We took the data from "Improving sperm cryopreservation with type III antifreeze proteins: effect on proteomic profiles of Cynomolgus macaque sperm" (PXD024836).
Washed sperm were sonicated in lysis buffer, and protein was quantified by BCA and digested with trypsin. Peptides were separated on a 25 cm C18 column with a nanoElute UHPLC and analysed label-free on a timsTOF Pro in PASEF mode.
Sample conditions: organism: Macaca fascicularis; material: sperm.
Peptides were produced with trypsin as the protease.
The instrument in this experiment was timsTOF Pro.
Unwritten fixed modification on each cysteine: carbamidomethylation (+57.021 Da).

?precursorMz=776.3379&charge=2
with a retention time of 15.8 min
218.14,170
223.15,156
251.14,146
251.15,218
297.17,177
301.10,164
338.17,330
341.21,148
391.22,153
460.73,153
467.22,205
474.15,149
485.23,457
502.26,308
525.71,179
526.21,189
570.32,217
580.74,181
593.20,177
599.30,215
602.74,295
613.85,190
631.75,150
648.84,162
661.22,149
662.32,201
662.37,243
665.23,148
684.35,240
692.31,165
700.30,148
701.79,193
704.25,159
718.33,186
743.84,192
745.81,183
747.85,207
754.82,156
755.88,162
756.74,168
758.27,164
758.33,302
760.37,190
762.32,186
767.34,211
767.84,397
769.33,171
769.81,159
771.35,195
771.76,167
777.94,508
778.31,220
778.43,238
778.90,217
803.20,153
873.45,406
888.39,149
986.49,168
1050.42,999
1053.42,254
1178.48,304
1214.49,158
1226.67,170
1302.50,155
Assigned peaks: {"y2": 338.17, "y7": 1050.42, "y7++": 525.71, "y8": 1178.48, "y11++": 747.85, "b5": 502.26, "b6": 599.30, "b8": 888.39, "b10": 1214.49, "y8-H2O++": 580.74, "y9-NH3++": 631.75, "b5-NH3": 485.23, "parent-H2O++": 767.34, "parent-NH3++": 767.84, "y7++ isotope": 526.21}
Peptide call: GKSTQPCEYYYR
Confidence: 0.90
Competing matches: -
Modifications: only the fixed ones
Monoisotopic mass: 1550.6824 Da
Explained intensity: 32%
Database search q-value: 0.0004
Measured neutral mass: 1550.661 Da
Residues the ladder does not order: K2-T4, C7-E8, Y11-R12